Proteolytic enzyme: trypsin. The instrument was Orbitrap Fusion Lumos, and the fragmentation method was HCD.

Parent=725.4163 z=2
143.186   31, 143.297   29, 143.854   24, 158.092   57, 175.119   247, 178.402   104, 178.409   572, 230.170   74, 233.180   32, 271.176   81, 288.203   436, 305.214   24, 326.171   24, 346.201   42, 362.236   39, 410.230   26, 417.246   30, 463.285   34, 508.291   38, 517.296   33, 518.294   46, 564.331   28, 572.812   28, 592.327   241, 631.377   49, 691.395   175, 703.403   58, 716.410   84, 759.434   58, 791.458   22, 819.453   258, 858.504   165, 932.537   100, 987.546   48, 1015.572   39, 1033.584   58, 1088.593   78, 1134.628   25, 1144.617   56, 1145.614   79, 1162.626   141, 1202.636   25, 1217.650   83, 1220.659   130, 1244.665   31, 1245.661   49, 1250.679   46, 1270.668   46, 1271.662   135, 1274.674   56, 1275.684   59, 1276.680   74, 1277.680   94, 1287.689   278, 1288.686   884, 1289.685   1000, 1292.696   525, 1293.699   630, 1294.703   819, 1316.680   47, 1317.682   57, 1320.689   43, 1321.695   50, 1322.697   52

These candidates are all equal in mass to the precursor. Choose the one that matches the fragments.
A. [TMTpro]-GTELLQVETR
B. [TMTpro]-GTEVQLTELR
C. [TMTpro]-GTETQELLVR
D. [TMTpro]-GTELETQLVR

B

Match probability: 99%
Ion assignments: 288.203 y2+, 819.453 b5+, 175.119 y1+, 592.327 b3+, 691.395 b4+, 858.504 y7+, 1162.626 b8+, 932.537 b6+, 716.410 parent-H2O++, 271.176 y2-NH3+, 1145.614 b8-H2O+ 13C, 1088.593 y9+, 1033.584 b7+, 759.434 y6+, 158.092 y1-NH3+, 1144.617 b8-H2O+, 631.377 y5+, 987.546 y8+, 518.294 y4+, 1015.572 b7-H2O+, 362.236 b1+, 463.285 b2+, 417.246 y3+, 564.331 a3+, 1134.628 a8+, 305.214 whole tag, 791.458 a5+